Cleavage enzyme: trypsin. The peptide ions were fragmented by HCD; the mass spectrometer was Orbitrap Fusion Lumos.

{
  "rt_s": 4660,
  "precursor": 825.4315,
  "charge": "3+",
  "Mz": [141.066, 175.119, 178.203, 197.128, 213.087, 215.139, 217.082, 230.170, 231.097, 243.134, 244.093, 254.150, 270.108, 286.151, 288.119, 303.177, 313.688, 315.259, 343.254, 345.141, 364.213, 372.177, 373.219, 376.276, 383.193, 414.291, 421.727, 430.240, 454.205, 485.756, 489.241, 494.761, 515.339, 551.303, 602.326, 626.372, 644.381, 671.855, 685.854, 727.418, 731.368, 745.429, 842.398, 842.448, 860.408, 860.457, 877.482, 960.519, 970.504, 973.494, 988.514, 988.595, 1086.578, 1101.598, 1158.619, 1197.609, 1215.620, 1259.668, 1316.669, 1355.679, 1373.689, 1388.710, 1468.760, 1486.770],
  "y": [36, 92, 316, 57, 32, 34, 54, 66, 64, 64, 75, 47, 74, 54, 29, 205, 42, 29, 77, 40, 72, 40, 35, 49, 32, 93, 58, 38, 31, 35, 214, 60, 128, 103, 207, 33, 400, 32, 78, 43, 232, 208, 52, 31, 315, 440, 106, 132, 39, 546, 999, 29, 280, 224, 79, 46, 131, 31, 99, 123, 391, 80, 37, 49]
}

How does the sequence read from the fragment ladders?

Precursor m/z 825.4315 at 3+ works out to 2473.273 Da neutral mass.

y series (read from the C-terminus; start 19.018, water plus a proton):
y1 175.119: +156.101 = R
y2 303.177: +128.058 = Q
y? 489.241: +186.064 = possibly W, or A + D, or E + G (order not shown)
y? 602.326: +113.085 = L/I
y? 731.368: +129.042 = E
y? 860.408: +129.040 = E
y? 973.494: +113.086 = L/I
y? 1086.578: +113.084 = L/I
y? 1215.620: +129.042 = E
y? 1316.669: +101.049 = T
y? 1373.689: +57.020 = G
y? 1486.770: +113.081 = L/I
Interval from the last y ion to the full peptide (MH+): 987.51 = a stretch of undetermined residues

Reading from the N-terminal end, the b series starts at a proton (1.007):
b1 343.254: +342.247 = L/I with the terminal +229.16
b2 414.291: +71.037 = A
b3 515.339: +101.048 = T
b4 644.381: +129.042 = E
b5 745.429: +101.048 = T
b6 860.457: +115.028 = D
b7 988.514: +128.057 = Q
b8 1101.598: +113.084 = L/I
b9 1158.619: +57.021 = G
b10 1259.668: +101.049 = T
b11 1388.710: +129.042 = E

Reading, N- to C-terminus: [TMT6plex]-LATETDQLGTELLEEL{186.064}QR (unresolved stretches are given as masses). L = Leu or Ile.

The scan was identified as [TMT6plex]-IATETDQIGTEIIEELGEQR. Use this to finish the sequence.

186.064 Da is GE, whose residues add up to 186.064.
Calculated mass 2473.275 Da; observed 2473.273 Da.

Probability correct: 99%
Peak identities: 175.119 (y1); 303.177 (y2); 489.241 (y4); 602.326 (y5); 731.368 (y6); 860.408 (y7); 973.494 (y8); 1086.578 (y9); 1215.620 (y10); 1316.669 (y11); 1373.689 (y12); 1486.770 (y13); 343.254 (b1); 414.291 (b2); 515.339 (b3); 644.381 (b4); 745.429 (b5); 860.457 (b6); 988.514 (b7); 1101.598 (b8); 1158.619 (b9); 1259.668 (b10); 1388.710 (b11); 286.151 (y2-NH3); 842.398 (y7-H2O); 1197.609 (y10-H2O); 1355.679 (y12-H2O); 1468.760 (y13-H2O); 626.372 (b4-H2O); 727.418 (b5-H2O); 842.448 (b6-H2O); 970.504 (b7-H2O); 315.259 (a1); 960.519 (a7); 213.087 (int. TE-H2O); 215.139 (int. EI-CO); 217.082 (int. TD); 231.097 (int. TE); 243.134 (int. EI); 244.093 (int. DQ); 270.108 (int. GTE-H2O); 288.119 (int. GTE); 345.141 (int. TDQ); 372.177 (int. IEE); 230.170 (cleaved tag)